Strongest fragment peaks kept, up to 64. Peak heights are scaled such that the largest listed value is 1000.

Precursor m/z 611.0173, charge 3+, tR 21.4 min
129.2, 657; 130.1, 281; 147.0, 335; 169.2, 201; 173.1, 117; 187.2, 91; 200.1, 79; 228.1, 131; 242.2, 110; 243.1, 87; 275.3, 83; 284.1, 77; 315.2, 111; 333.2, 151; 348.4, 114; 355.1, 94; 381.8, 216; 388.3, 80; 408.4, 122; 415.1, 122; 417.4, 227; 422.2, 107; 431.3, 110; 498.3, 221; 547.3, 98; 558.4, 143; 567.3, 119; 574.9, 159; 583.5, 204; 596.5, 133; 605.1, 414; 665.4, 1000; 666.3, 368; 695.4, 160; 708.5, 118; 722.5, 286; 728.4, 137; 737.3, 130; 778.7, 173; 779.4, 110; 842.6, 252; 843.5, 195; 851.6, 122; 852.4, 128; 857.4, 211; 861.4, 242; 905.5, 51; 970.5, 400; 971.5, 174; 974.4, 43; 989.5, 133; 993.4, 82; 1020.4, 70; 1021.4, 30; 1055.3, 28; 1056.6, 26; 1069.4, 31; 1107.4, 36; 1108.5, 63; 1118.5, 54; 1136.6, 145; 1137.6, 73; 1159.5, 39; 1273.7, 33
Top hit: LTNRQTFQFHGILKK
Assignment confidence: 99%
PTMs: none
Chemical formula: C84H135N25O21
Calculated mass: 1830.0264 Da
Precursor error: +2.0 ppm
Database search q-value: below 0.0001
Order not shown by the fragments: L1-F7, G11-I12
Assignments:
147.0  y1
187.2  a2
275.3  y2
348.4  y6++
388.3  y3
422.2  y7++ or b7-H2O++
431.3  b7++
558.4  y5
605.1  precursor-H2O+++
695.4  y6
722.5  b12++
779.4  b13++
861.4  b7
970.5  y8
989.5  b8
1108.5  a9
1118.5  b9-H2O
1136.6  b9
1137.6  b9 13C
1273.7  b10

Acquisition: Digestion enzyme: trypsin. Which instrument and fragmentation? Orbitrap Fusion and HCD. Low-resolution MS/MS; allow 0.5 m/z on fragment masses.